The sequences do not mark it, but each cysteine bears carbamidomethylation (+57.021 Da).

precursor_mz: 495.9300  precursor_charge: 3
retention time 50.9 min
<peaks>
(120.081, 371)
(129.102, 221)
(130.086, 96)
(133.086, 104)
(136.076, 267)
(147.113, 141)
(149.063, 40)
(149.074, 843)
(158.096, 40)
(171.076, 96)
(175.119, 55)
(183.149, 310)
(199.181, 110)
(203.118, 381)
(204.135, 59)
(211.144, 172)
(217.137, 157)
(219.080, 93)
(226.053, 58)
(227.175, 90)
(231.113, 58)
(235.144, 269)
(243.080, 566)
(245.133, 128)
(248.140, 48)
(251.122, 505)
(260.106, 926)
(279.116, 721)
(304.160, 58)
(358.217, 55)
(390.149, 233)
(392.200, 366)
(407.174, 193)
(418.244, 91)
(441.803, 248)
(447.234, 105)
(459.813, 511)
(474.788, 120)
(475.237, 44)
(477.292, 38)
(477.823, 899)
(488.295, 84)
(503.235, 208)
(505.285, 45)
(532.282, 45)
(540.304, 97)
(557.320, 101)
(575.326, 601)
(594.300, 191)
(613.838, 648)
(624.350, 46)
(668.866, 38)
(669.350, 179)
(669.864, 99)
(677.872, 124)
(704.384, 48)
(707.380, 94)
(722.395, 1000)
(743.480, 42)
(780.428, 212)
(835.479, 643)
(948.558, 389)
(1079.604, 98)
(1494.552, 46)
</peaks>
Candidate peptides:
1. MQFMLLFSRQGK [99%]
Chemical formula: C67H108N18O16S2; Monoisotopic mass: 1484.7632 Da; Mass error: +3.3 ppm; Explained intensity: 62%; Cleavages seen: 10 of 11; From protein: AP-1 complex subunit sigma-2 (AP1S2, P56377); Protein positions: 1-12; Precursor neutral mass: 1484.768 Da; Order taken from the database: R9-Q10
Interpreted peaks: imm. F at 120.081; y1-18 at 129.102; y1-17 at 130.086; y1 at 147.113; int(LL-28) at 199.181; y2 at 204.135; int(ML-28) at 217.137; int(LL) at 227.175; b2-17 at 243.080; int(ML) at 245.133; int(FM-28) at 251.122; b2 at 260.106; int(FM) at 279.116; int(MLL) at 358.217; b3-17 at 390.149; int(FML) at 392.200; b3 at 407.174; y7^2+ at 418.244; y8^2+ at 474.788; y4 at 488.295; int(FMLL) at 505.285; y9^2+ at 540.304; y5-18 at 557.320; y5 at 575.326; y10^2+ at 613.838; y11-18^2+ at 668.866; y11-17^2+ at 669.350; y11^2+ at 677.872; y6-18 at 704.384; y6 at 722.395; y7 at 835.479; y8 at 948.558; y9 at 1079.604

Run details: The sample comes from Homo sapiens. Proteins were cut into peptides with trypsin. Ions fragmented via HCD.